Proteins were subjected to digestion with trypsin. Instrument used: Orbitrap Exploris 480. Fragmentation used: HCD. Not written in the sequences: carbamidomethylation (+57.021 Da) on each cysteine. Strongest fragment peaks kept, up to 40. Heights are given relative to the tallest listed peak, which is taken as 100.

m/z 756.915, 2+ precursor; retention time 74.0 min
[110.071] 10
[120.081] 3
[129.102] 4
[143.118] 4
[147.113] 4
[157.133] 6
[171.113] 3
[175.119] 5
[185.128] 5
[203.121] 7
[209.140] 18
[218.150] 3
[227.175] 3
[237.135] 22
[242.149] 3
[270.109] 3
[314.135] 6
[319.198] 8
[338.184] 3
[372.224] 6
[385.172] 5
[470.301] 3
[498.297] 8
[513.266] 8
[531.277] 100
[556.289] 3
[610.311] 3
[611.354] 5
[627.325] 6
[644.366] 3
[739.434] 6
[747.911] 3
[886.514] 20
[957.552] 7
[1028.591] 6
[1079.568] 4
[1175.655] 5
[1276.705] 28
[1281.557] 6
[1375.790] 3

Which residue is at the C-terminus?
It is arginine (R).

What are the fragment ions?
175.12 y(1) +R, 886.51 y(8), 957.55 y(9) +A, 1028.59 y(10) +A, 1175.66 y(11) +F, 1276.71 y(12) +T, 237.14 b(2) +HV, 338.18 b(3) +T, 556.29 b(5) +FA, 627.33 b(6) +A, 209.14 a(2), 747.91 precursor-H2O 2+, 157.13 int AL-CO, 185.13 int AL, 110.07 immonium H, 120.08 immonium F

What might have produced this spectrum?
HVTFAAPAYVPALR (prob. 90%)

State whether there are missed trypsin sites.
Count: 0.

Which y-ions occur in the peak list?
y1, y8, y9, y10, y11 and y12.

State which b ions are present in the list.
b2, b3, b5 and b6.

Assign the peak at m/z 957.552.
The peak at m/z 957.552 is the ion y(9), which here means the last 9 residues (APAYVPALR), charge 1+.